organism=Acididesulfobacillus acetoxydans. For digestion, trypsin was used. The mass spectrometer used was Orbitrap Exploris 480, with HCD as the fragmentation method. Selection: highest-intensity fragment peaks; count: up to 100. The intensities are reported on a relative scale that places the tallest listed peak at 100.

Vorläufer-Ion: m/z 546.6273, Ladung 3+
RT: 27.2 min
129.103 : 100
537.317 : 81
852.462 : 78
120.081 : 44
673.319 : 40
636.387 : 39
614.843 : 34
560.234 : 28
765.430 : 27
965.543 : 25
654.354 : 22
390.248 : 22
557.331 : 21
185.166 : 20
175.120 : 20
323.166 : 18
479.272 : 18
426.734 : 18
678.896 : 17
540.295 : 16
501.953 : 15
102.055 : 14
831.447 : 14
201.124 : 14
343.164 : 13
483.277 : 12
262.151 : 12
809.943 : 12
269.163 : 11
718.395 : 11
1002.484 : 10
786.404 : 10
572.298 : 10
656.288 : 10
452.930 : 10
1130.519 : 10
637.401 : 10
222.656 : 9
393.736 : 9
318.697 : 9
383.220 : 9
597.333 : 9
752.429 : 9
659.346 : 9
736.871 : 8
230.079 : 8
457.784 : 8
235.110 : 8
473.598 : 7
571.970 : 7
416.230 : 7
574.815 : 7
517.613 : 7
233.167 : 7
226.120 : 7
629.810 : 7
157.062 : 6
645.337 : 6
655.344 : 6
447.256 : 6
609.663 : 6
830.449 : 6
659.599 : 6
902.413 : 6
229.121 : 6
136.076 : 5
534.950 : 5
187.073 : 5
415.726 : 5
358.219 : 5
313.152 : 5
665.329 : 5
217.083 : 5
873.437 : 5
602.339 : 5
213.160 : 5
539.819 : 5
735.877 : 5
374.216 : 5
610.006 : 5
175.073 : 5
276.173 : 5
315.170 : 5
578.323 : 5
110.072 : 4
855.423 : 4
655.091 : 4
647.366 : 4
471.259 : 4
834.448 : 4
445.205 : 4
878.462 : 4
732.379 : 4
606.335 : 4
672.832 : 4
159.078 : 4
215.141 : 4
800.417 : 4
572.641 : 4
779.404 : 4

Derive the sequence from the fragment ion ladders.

The precursor has m/z 546.6273 and charge 3+, which gives a neutral mass of 1636.860 Da.

y ladder as read from the C-terminus, with water plus a proton (19.018) as the base:
y1 175.120: +156.102 = R
y2 262.151: +87.031 = S
y3 390.248: +128.097 = K
y4 537.317: +147.069 = F
y5 636.387: +99.070 = V
y6 765.430: +129.043 = E
y7 852.462: +87.032 = S
y8 965.543: +113.081 = L/I
How far from the last y ion to MH+? 672.32 = an unresolved gap

Reading from the N-terminal end, the b series starts at a proton (1.007):
b? 445.205: +444.198 = an unresolved gap
b? 560.234: +115.029 = D
b? 673.319: +113.085 = L/I
b? 786.404: +113.085 = L/I
b? 873.437: +87.033 = S
b? 1002.484: +129.047 = E

So far the sequence reads <444.198>DLLSEVFKSR, with masses in place of the unread parts. I and L are not distinguished.

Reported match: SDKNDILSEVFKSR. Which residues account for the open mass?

SDKN accounts for the 444.198 gap (calc. 444.197).
Total: 1636.842 Da calculated, 1636.860 Da from the precursor.

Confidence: 0.99
What each peak is:
175.120  y1+
262.151  y2+
390.248  y3+
537.317  y4+
269.163  y4++
636.387  y5+
318.697  y5++
765.430  y6+
383.220  y6++
852.462  y7+
426.734  y7++
965.543  y8+
483.277  y8++
539.819  y9++
597.333  y10++
654.354  y11++
479.272  y12+++
517.613  y13+++
445.205  b4+
560.234  b5+
673.319  b6+
786.404  b7+
873.437  b8+
1002.484  b9+
732.379  b13++
374.216  y6-H2O++
834.448  y7-H2O+
313.152  b3-H2O+
656.288  b6-NH3+
855.423  b8-H2O+
175.073  a2+
201.124  LS internal
217.083  SE internal
229.121  DI internal
230.079  ND internal
276.173  FK internal
343.164  NDI internal
471.259  KNDI internal
102.055  Imm-E
120.081  Imm-F